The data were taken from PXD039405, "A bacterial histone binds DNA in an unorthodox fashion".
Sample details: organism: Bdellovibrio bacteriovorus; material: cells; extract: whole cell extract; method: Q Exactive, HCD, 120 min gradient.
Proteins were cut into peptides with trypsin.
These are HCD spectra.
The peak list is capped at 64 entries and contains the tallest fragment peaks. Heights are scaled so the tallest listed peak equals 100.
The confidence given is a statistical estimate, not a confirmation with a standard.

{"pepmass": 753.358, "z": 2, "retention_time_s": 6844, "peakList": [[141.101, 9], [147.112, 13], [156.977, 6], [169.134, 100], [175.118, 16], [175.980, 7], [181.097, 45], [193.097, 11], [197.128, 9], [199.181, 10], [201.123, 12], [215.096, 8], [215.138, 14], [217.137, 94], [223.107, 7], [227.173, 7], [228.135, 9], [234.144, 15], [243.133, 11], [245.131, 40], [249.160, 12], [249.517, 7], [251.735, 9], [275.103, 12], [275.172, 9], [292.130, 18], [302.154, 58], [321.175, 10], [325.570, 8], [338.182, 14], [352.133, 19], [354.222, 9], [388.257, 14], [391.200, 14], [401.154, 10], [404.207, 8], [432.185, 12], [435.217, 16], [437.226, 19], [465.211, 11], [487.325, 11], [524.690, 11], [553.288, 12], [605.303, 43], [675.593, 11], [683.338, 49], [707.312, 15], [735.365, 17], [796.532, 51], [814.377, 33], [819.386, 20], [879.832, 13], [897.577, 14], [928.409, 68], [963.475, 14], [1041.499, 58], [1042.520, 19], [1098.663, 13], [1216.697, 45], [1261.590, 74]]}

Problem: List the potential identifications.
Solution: LMGYINMTFNSSK
Conf.: very strong, 99%

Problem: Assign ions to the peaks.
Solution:
217.137: a2
1261.590: y11
928.409: y8
302.154: b3
1041.499: y9
683.338: y6
245.131: b2
814.377: y7
352.133: internal-MGY
435.217: y4
234.144: y2
147.112: y1
465.211: b4
321.175: y3
228.135: internal-IN

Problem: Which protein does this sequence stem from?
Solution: Uncharacterized protein (Bd2212, Q6ML11, Bdellovibrio bacteriovorus), residues 724 to 736.

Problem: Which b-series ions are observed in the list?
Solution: b2, b3 and b4.

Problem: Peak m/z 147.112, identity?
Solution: The annotation at m/z 147.112 is y1, which stands for the last residue (K), charge 1+.